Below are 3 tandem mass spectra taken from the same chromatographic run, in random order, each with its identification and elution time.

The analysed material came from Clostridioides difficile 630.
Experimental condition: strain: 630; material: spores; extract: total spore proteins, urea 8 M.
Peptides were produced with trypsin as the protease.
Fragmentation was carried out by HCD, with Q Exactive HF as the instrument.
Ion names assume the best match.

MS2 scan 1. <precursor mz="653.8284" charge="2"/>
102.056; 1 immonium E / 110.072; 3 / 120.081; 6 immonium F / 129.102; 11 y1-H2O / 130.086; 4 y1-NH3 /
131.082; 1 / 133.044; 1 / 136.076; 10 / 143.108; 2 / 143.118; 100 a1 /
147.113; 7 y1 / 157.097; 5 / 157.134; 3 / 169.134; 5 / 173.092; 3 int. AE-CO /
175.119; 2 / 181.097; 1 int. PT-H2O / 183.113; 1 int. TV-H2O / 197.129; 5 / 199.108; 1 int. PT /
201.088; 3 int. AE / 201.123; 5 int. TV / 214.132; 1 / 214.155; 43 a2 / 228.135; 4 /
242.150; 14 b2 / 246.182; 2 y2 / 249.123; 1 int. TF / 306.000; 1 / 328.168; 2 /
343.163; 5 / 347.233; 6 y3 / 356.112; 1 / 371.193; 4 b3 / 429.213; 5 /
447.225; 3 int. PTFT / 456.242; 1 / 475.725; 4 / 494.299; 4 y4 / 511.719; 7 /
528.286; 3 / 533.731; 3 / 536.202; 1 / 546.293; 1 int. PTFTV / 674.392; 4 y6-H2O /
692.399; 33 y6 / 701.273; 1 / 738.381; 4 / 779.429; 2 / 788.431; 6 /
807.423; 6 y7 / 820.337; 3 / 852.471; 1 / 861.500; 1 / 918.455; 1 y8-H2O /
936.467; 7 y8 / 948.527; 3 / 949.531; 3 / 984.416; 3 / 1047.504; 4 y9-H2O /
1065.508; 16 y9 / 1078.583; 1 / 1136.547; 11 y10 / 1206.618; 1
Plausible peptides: {"(+57.02)-LAEEDPTFTVK": "85%", "other": "15%"}
Eluted at 49.8 min

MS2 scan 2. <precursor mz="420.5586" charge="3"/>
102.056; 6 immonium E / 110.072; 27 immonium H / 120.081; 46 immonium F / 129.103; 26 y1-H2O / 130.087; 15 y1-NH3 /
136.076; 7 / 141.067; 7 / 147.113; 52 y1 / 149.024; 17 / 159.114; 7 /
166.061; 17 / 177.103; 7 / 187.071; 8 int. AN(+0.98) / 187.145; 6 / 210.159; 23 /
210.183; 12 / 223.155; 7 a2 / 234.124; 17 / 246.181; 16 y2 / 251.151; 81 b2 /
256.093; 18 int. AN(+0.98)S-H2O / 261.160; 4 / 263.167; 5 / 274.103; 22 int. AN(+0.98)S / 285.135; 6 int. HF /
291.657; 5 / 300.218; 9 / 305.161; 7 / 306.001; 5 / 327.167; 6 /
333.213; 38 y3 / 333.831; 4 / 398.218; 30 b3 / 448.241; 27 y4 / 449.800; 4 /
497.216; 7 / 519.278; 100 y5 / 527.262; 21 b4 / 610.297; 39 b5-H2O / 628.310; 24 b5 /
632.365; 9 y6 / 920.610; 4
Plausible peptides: {"LHFETIAN(+0.98)SVK": "99%"}
Eluted at 52.7 min

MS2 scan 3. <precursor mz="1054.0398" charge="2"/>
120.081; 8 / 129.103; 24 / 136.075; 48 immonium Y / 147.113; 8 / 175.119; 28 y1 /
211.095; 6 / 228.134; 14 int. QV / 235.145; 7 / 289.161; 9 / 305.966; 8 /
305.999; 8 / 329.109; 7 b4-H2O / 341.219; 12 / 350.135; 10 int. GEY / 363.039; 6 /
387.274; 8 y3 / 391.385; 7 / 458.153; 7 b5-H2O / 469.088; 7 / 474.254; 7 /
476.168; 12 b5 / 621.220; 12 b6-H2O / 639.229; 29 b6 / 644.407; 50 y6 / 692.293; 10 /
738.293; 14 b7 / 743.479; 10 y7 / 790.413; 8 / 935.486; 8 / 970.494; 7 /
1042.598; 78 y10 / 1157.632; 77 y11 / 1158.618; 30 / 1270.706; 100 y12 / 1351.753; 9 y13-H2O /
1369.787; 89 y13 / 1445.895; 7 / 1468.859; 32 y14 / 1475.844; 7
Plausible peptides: {"DSSGEYVVLN(+0.98)GNQVGSLLVR": "99%"}
Eluted at 89.2 min